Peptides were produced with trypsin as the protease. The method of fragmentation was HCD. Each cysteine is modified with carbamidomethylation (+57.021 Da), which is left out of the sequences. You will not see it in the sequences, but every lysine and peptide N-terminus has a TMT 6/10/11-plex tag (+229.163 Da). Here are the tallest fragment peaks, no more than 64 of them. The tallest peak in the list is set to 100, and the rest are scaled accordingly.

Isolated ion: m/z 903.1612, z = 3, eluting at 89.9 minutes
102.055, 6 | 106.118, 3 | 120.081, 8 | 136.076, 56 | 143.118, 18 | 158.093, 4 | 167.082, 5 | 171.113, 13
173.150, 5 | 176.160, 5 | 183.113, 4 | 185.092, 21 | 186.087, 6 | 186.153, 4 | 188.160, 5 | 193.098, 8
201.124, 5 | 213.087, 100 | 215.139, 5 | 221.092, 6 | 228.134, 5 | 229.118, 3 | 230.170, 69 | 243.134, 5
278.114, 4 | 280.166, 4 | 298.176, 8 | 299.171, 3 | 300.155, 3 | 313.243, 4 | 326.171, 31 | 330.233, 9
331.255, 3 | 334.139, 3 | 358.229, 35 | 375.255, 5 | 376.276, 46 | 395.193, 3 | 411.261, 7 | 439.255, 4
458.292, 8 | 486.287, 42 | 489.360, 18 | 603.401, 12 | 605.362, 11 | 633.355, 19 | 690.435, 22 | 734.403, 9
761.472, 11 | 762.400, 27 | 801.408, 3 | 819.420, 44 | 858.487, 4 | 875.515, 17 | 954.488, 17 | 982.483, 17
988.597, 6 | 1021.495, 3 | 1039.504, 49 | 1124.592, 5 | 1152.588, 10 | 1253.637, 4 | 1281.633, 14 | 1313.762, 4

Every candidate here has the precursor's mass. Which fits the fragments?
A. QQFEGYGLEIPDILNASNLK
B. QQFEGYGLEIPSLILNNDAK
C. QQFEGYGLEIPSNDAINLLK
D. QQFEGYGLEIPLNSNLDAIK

A, which is QQFEGYGLEIPDILNASNLK. The b and y ions that match come to 17 for A, 11 for B, 12 for C and 12 for D.

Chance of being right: 99%
Ion assignments: 102.055 [immonium E] | 120.081 [immonium F] | 136.076 [immonium Y] | 143.118 [int GL-CO] | 158.093 [int NA-CO] | 171.113 [int GL] | 185.092 [int PD-CO] | 186.087 [int NA] | 193.098 [int GY-CO] | 201.124 [int DI-CO] | 213.087 [int PD] | 215.139 [int LE-CO] | 221.092 [int GY] | 228.134 [int LN] | 229.118 [int DI] | 230.170 [cleaved tag] | 243.134 [int LE] | 278.114 [int GYG] | 299.171 [int LNA] | 300.155 [int GLE] | 326.171 [int IPD] | 330.233 [a1] | 334.139 [int FEG] | 358.229 [b1] | 376.276 [y1] | 439.255 [int IPDI] | 458.292 [a2] | 486.287 [b2] | 489.360 [y2] | 603.401 [y3] | 605.362 [a3] | 633.355 [b3] | 690.435 [y4] | 734.403 [a4] | 761.472 [y5] | 762.400 [b4] | 801.408 [b5-H2O] | 819.420 [b5] | 858.487 [y6-NH3] | 875.515 [y6] | 954.488 [a6] | 982.483 [b6] | 988.597 [y7] | 1021.495 [b7-H2O] | 1039.504 [b7] | 1124.592 [a8] | 1152.588 [b8] | 1253.637 [a9] | 1281.633 [b9] | 1313.762 [y10]